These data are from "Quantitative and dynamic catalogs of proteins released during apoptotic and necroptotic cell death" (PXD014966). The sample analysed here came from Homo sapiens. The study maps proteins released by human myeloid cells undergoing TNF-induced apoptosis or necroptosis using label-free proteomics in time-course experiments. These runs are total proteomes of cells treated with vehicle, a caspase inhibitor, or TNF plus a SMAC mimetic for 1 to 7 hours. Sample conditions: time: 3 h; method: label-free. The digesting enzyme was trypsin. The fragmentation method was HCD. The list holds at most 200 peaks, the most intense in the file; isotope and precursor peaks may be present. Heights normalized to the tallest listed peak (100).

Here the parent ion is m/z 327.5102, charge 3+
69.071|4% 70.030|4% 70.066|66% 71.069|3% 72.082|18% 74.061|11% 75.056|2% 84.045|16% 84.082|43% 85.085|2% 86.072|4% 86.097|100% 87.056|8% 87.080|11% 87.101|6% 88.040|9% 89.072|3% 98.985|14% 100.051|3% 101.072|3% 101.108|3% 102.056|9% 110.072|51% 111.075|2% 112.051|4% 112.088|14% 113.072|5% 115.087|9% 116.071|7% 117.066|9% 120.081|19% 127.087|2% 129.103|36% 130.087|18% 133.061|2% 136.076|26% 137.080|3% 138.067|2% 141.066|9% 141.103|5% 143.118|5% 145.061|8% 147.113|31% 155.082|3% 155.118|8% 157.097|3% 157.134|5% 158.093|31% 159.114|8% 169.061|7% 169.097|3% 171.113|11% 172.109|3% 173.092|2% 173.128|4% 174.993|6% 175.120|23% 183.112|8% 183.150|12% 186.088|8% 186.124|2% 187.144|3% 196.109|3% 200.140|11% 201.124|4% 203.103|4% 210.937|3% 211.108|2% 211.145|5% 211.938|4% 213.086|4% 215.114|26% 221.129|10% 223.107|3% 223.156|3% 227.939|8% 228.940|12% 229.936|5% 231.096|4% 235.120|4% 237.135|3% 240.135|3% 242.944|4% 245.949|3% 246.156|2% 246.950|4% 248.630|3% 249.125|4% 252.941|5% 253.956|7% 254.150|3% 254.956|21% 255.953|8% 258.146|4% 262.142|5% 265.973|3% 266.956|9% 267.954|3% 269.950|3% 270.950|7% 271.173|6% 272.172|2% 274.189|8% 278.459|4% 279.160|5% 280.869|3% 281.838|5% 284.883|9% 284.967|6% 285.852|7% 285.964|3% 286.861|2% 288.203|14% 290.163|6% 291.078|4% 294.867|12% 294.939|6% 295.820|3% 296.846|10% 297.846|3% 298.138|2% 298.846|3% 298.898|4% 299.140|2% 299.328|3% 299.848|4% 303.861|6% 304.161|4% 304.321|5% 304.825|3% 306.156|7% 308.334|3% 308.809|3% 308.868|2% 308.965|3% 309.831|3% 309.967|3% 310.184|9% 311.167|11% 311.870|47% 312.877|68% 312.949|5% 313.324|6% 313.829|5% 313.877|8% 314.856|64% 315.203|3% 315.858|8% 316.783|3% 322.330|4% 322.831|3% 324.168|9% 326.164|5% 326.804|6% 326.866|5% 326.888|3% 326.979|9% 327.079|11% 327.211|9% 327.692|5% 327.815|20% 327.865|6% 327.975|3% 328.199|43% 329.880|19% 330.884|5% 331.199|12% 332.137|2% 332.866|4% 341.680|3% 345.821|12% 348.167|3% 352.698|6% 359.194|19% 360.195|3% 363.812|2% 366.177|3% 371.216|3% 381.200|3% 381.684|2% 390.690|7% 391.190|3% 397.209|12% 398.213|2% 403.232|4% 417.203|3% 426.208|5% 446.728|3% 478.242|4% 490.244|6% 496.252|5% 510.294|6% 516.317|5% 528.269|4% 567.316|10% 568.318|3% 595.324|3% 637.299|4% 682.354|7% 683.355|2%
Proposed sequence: ANISVHPDK (prob. 0.99)
Mods: none
Chemical formula: C42H69N13O14
Precursor mass error: +0.1 ppm
Matched intensity: 30%
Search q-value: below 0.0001
Observed mass: 979.509 Da
Order not shown by the fragments: A1-N2
Annotation: P immonium at 70.066, P immonium M+1 at 71.069, V immonium at 72.082, y1++ at 74.061, K-NH3 immonium at 84.082, K-NH3 immonium M+1 at 85.085, L/I immonium at 86.097, N immonium at 87.056, L/I immonium M+1 at 87.101, D immonium at 88.040, K immonium at 101.108, H immonium at 110.072, H immonium M+1 at 111.075, y1-H2O+ at 129.103, y1-NH3+ at 130.087, y1+ at 147.113, a2+ at 158.093, b2-NH3+ at 169.061, b2+ at 186.088, y4++ at 248.630, y2+ at 262.142, int. SVH-H2O at 306.156, int. SVH at 324.168, y6++ at 341.680, y3+ at 359.194, y3+ M+1 at 360.195, y8-NH3++ at 446.728, y4-H2O+ at 478.242, y4+ at 496.252, y5+ at 595.324, y6+ at 682.354, y6+ M+1 at 683.355